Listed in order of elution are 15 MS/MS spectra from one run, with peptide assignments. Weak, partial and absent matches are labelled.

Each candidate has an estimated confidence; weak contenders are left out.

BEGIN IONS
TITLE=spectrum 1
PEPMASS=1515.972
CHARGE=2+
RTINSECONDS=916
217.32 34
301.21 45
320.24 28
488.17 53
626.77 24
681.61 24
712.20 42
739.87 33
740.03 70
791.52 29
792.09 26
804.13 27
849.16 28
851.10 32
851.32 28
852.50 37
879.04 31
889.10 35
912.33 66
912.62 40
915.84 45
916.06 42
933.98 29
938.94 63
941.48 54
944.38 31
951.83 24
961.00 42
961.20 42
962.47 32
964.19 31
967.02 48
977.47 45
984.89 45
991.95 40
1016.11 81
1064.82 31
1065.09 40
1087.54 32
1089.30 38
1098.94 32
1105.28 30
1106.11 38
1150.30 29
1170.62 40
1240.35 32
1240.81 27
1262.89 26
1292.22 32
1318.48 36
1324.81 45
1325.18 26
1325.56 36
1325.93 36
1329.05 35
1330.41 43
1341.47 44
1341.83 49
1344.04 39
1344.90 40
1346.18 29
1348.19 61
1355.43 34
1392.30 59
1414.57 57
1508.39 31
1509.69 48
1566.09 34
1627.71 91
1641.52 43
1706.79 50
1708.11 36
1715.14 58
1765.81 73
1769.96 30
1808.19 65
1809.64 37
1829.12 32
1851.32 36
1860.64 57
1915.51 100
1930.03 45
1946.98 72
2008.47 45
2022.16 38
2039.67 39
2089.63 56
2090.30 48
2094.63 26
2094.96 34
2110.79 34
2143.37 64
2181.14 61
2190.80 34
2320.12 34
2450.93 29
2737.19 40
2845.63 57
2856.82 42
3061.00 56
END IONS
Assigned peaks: none
Likeliest peptide: no reliable match
Observed mass: 3029.929 Da

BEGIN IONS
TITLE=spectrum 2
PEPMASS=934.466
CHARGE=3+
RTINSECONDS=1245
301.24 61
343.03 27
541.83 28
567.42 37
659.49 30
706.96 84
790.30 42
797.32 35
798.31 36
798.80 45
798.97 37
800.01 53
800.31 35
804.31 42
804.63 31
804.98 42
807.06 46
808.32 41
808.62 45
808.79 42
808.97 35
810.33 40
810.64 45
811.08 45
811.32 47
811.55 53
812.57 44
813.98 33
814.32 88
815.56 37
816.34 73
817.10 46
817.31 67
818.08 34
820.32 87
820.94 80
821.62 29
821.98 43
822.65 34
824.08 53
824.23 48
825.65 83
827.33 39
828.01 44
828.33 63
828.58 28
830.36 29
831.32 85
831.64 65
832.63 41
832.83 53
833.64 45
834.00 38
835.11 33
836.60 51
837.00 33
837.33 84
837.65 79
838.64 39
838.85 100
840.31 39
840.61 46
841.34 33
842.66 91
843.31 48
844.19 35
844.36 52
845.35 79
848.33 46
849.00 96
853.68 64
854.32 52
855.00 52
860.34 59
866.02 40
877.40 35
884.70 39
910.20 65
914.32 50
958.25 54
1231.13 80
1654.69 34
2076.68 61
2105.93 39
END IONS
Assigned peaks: none
Likeliest peptide: unknown
Observed mass: 2800.376 Da

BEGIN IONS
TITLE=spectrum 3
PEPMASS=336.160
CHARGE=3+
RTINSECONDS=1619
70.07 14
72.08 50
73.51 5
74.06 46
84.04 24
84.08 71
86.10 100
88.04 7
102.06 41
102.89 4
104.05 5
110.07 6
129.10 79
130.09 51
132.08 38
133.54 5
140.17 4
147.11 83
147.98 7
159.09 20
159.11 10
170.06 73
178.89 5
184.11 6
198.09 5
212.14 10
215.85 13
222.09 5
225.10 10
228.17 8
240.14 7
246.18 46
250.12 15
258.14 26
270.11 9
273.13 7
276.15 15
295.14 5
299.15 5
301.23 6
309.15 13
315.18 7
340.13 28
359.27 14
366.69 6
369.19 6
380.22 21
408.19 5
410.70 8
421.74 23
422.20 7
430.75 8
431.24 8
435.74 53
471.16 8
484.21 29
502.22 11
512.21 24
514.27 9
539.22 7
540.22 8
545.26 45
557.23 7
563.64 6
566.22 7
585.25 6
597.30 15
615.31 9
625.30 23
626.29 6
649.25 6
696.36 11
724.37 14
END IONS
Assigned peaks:
Imm-P: 70.07
y1++: 74.06
Imm-E-H2O: 84.04
Imm-K-NH3: 84.08
Imm-D: 88.04
Imm-E: 102.06
Imm-M: 104.05
y1-H2O: 129.10
y1-NH3: 130.09
y1: 147.11
Imm-W: 159.09
y2-H2O: 258.14
y5++: 273.13
y2: 276.15
y7++: 410.70
y5: 545.26
Likeliest peptide: WM[+15.9949]KPGDEK
Estimated confidence: 60%
Lower-ranked matches: nothing close
Observed mass: 1005.458 Da

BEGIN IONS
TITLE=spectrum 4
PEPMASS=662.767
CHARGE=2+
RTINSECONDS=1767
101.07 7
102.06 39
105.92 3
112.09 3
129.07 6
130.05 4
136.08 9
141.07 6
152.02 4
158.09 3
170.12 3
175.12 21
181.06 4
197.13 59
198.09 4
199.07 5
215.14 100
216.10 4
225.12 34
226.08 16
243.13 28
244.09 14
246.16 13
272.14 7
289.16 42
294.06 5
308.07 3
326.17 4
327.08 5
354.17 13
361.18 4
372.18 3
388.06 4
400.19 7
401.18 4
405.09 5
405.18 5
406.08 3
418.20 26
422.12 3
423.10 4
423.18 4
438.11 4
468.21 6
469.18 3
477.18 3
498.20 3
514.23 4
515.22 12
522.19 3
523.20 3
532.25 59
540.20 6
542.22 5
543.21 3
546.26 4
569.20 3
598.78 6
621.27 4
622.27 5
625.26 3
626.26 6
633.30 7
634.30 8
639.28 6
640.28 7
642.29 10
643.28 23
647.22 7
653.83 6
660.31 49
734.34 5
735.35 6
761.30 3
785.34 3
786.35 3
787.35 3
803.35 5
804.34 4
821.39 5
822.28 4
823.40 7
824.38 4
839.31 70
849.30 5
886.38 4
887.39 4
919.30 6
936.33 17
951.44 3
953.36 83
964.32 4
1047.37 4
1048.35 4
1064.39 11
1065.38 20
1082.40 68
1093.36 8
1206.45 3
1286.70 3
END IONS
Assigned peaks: none
Likeliest peptide: unidentified
Observed mass: 1323.519 Da

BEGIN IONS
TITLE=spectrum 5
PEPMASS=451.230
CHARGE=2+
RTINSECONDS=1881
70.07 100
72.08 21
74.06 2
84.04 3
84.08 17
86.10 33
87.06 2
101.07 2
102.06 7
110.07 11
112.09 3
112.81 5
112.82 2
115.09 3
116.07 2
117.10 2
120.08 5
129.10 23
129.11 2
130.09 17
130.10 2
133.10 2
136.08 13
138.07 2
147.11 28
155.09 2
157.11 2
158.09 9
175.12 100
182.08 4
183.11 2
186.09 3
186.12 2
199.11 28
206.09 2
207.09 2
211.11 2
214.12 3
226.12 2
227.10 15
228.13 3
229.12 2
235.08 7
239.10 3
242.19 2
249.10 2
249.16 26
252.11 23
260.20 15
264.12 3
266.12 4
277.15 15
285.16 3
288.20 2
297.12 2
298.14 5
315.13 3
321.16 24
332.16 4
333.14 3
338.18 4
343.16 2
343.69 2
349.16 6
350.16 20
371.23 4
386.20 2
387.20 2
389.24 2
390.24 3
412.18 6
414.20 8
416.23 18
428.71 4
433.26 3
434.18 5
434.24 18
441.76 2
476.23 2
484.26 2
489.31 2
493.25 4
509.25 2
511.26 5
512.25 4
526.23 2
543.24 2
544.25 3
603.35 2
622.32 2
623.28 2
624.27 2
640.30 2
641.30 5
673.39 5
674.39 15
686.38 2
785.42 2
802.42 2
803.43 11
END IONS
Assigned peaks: none
Likeliest peptide: no peptide assigned
Observed mass: 900.445 Da

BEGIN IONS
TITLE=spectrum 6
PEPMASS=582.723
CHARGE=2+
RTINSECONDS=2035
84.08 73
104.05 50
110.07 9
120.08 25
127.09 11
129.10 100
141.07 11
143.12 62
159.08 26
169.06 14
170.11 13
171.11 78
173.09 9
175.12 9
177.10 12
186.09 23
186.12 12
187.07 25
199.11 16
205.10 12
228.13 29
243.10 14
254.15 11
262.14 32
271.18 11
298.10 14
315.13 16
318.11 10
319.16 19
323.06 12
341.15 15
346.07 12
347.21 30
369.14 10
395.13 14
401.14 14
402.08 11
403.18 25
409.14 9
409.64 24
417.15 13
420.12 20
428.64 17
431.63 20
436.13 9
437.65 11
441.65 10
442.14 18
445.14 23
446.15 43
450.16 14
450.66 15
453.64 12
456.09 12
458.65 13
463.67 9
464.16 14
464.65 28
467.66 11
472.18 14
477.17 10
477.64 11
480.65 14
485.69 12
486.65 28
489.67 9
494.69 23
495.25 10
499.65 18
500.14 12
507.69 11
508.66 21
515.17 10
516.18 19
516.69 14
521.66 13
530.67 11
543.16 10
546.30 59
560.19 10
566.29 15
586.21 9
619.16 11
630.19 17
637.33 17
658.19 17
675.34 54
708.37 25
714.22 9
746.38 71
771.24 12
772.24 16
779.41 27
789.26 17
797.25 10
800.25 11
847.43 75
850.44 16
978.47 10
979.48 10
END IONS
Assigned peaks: none
Likeliest peptide: unknown
Observed mass: 1163.431 Da
Some peaks fit a peptide that may have been co-isolated: DAMTAEGTVNR [z=2] - y1 175.12, b2 187.07, b3 318.11, y5 546.30, y6 675.34, y7 746.38, y8 847.43, y9 978.47

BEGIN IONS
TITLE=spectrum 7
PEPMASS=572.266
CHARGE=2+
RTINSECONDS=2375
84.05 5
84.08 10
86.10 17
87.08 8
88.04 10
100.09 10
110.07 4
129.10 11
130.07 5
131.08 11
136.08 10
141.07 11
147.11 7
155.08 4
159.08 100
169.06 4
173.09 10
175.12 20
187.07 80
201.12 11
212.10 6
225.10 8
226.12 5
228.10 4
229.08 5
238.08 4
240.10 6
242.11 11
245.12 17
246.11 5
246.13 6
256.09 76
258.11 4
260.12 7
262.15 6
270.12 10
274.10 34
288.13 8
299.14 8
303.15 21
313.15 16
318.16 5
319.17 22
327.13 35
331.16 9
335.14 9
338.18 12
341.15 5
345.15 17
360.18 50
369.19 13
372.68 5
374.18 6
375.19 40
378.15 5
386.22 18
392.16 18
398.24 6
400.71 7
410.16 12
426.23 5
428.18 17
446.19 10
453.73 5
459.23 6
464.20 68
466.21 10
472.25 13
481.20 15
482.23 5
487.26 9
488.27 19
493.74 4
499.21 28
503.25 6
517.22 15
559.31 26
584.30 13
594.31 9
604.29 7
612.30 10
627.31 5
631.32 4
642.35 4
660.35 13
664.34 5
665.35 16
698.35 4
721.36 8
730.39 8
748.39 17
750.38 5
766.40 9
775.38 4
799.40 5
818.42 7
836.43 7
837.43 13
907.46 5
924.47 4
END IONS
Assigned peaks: none
Likeliest peptide: none found
Observed mass: 1142.517 Da

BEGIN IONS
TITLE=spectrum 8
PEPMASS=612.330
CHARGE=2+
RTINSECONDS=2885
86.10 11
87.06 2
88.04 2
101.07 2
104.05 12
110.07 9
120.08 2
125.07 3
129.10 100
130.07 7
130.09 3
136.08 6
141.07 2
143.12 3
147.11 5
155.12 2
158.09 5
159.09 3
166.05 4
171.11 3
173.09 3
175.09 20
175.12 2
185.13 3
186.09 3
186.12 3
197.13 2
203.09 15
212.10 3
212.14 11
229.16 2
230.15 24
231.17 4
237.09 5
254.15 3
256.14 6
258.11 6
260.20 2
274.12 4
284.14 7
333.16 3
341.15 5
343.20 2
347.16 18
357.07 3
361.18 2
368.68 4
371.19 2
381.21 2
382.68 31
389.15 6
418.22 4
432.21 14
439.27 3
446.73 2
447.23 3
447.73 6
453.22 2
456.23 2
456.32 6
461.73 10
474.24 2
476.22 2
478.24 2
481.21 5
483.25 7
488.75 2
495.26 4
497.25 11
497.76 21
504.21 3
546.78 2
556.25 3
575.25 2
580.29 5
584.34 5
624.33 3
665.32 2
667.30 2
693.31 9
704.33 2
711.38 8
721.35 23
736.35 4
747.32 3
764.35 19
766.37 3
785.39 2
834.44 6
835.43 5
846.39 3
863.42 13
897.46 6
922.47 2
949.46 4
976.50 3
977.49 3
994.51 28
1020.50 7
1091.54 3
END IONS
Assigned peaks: none
Likeliest peptide: unidentified
Observed mass: 1222.645 Da

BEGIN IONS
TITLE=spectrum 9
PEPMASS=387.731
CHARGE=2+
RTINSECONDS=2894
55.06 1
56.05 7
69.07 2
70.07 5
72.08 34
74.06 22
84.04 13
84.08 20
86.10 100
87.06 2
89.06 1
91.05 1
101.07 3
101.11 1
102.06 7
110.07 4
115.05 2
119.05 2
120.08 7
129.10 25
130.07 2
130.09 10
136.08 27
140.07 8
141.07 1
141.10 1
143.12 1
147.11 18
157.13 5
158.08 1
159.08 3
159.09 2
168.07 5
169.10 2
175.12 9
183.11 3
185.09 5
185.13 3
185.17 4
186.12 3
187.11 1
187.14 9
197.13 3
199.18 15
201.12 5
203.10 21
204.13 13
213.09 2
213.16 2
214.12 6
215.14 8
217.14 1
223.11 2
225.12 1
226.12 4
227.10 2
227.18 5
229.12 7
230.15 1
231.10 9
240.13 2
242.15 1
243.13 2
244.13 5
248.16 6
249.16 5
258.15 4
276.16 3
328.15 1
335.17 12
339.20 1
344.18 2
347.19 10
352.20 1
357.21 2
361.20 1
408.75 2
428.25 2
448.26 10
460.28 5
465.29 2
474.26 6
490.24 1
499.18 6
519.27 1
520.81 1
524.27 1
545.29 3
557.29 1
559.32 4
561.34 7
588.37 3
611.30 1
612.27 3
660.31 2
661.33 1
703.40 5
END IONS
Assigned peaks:
Imm-V: 72.08
Imm-K-NH3: 84.08
Imm-L/I: 86.10
a2: 87.06
Imm-K: 101.11
b2: 115.05
y1-H2O: 129.10
y1-NH3: 130.09
y1: 147.11
a3: 186.12
y2-NH3: 187.11
y2: 204.13
b3: 214.12
y3: 335.17
y4: 448.26
y5: 561.34
Likeliest peptide: GGVILMGK
Estimated confidence: 95%
Lower-ranked matches: nothing close
Mods: none; Bond coverage: 6 of 7; Organism: Segatella baroniae; Observed mass: 773.447 Da

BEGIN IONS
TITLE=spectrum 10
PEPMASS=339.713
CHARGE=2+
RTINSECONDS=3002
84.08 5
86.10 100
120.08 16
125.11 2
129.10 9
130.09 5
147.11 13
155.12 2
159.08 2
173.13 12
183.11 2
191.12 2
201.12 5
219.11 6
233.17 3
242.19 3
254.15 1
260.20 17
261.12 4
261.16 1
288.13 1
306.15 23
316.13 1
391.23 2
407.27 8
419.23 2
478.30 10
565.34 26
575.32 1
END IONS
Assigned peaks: none
Likeliest peptide: no reliable match
Observed mass: 677.411 Da

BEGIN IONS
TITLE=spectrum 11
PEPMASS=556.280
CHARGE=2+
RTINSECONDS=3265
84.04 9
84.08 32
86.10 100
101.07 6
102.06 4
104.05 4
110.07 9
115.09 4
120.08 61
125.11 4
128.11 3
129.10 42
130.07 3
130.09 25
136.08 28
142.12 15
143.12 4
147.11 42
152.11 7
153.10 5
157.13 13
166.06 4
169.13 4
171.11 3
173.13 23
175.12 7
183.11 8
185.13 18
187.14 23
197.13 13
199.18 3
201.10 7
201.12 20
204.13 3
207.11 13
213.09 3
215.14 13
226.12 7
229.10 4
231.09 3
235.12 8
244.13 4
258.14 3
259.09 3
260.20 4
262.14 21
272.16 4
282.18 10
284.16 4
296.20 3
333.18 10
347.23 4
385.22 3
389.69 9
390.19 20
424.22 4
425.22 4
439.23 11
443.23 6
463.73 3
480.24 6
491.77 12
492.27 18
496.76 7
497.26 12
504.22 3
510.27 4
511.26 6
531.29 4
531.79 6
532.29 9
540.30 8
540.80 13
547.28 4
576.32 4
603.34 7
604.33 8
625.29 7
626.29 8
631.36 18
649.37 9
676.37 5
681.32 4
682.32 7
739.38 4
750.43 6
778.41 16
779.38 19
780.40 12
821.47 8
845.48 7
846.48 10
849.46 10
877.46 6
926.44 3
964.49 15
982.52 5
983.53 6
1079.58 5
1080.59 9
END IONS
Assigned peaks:
Imm-Q-NH3: 84.04
Imm-K-NH3: 84.08
Imm-Q: 101.07
Imm-M: 104.05
Imm-F: 120.08
y1-H2O: 129.10
y1-NH3: 130.09
Imm-Y: 136.08
y1: 147.11
a2: 207.11
y2-NH3: 258.14
y7++: 439.23
precursor-H2O++: 547.28
y5: 649.37
y7: 877.46
Likeliest peptide: YAPMFQVQK
Estimated confidence: 60%
Lower-ranked matches: nothing close
Observed mass: 1110.545 Da

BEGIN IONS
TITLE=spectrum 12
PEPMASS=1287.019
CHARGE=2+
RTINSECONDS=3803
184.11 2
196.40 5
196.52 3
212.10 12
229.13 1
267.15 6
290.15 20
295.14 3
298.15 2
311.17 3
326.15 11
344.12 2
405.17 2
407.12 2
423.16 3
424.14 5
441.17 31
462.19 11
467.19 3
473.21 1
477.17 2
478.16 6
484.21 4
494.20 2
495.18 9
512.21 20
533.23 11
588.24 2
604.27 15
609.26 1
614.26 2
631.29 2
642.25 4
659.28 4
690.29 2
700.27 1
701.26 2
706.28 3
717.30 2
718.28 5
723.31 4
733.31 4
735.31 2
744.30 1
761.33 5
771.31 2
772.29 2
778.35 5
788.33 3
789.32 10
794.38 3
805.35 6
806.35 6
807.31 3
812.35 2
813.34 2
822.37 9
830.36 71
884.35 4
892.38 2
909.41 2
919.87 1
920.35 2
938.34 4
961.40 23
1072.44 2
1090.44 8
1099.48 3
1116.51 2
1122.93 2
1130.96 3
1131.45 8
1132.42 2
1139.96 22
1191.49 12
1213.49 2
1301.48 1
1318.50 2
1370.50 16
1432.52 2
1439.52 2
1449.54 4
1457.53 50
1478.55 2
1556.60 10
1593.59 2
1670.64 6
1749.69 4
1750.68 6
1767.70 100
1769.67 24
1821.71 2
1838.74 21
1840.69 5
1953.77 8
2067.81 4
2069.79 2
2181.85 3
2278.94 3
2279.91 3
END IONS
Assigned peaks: none
Likeliest peptide: unassigned
Observed mass: 2572.023 Da

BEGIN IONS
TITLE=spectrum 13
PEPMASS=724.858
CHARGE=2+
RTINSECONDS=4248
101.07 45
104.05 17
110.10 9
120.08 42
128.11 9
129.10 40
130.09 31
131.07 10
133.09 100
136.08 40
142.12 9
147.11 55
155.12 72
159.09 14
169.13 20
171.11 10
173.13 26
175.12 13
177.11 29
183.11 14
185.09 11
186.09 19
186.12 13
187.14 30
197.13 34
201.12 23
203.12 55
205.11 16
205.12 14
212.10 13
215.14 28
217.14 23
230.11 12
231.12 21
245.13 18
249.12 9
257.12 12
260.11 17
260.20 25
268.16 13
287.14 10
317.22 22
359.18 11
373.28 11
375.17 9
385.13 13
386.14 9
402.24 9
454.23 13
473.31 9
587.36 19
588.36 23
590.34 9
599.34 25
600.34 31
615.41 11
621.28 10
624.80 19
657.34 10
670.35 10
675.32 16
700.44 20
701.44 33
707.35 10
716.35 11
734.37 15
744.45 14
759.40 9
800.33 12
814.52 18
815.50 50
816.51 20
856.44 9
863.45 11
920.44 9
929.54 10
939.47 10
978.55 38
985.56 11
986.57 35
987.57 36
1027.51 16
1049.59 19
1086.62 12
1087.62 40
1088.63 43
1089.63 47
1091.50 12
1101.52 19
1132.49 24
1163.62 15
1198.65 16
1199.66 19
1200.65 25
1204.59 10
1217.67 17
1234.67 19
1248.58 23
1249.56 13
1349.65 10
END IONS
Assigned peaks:
Imm-Q: 101.07
Imm-M: 104.05
Imm-W: 159.09
y1: 175.12
a2: 217.14
b2: 245.13
y6-NH3++: 359.18
y5: 621.28
precursor-NH3++: 716.35
y6: 734.37
y7: 920.44
y9-CH4SO: 1027.51
y9: 1091.50
y10: 1204.59
Likeliest peptide: IMLGNWLM[+15.9949]QNGR
Estimated confidence: 80%
Lower-ranked matches: nothing close
Observed mass: 1447.701 Da

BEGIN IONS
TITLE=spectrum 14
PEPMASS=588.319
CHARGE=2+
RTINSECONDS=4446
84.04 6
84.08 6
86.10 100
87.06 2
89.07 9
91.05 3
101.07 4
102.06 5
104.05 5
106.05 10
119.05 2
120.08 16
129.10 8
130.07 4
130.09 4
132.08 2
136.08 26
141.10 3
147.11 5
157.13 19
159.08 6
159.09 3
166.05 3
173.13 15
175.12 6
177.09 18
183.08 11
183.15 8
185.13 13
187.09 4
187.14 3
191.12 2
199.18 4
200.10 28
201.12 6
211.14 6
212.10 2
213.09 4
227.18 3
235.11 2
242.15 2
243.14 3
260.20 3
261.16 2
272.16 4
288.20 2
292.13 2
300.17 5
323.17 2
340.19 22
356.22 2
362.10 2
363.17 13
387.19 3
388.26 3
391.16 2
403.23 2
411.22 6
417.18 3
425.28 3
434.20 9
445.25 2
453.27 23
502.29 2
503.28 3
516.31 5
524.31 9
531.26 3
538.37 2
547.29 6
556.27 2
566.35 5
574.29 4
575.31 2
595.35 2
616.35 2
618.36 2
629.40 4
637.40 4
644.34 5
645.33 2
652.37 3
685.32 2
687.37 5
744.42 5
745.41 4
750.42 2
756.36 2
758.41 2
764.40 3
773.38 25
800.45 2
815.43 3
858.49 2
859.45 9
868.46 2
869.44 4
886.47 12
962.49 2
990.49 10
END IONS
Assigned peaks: none
Likeliest peptide: not identified
Observed mass: 1174.623 Da

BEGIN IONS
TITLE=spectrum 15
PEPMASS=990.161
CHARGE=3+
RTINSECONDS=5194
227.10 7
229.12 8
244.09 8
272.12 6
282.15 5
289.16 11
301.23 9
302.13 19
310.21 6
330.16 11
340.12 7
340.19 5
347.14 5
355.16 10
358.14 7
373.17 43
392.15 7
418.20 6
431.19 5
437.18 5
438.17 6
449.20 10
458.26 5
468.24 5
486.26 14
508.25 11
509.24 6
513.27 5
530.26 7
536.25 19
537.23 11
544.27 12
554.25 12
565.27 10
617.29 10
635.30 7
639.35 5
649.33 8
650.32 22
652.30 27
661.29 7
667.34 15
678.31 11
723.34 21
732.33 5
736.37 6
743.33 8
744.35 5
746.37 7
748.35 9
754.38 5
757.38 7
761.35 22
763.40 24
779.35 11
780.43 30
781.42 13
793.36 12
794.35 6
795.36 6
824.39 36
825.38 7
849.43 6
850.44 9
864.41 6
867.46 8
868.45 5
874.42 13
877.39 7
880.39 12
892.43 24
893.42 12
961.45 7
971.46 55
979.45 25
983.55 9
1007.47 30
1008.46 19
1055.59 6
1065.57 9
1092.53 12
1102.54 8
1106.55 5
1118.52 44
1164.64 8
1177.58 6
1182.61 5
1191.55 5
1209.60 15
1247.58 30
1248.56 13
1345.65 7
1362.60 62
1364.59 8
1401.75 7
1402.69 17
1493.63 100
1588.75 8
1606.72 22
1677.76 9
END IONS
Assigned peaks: none
Likeliest peptide: unassigned
Observed mass: 2967.461 Da
Some peaks fit a peptide that may have been co-isolated: TAEAIMDEFFTASFEGGR [z=2] - y3 289.16, b3 302.13, b4 373.17, b5 486.26, y5 565.27, b6 617.29, y6 652.30, y7 723.34, y8 824.39, y9 971.46, y10 1118.52, y11 1247.58, y12 1362.60, y13 1493.63, y14 1606.72, y15 1677.76

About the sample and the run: The sample was taken from Segatella baroniae B14. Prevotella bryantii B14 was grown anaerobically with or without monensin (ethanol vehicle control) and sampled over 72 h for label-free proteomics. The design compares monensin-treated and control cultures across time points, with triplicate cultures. The digestion used trypsin. Instrument and fragmentation method: Q Exactive HF, HCD.